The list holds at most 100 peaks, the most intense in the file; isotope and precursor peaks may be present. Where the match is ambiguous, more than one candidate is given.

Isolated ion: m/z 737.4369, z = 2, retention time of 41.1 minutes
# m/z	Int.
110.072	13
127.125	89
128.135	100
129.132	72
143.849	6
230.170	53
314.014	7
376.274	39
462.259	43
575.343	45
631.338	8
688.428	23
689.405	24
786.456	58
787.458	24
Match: (+229.16)-MTILPPTDK(+229.16)
Probability: 99%
Modified residues: a TMT 6/10/11-plex tag on the N-terminus and a TMT 6/10/11-plex tag on K9
Share of listed intensity explained: 94%
Cleavages seen: 5 of 8
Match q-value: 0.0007
Neutral mass: 1472.859 Da
Residues the ladder does not order: M1-T2, P6-D8
Marked peaks:
127.125,reporter
128.135,reporter
129.132,reporter
230.170,whole tag
376.274,y1
462.259,b2
575.343,b3
688.428,b4
689.405,y4
786.456,y5
787.458,y5 M+1

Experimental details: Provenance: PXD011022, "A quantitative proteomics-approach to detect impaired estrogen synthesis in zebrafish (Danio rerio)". The sample material stems from Danio rerio. Conditions of this sample: material: liver; time: 21 days exposure. For digestion, trypsin was used. Analysis was carried out on Q Exactive.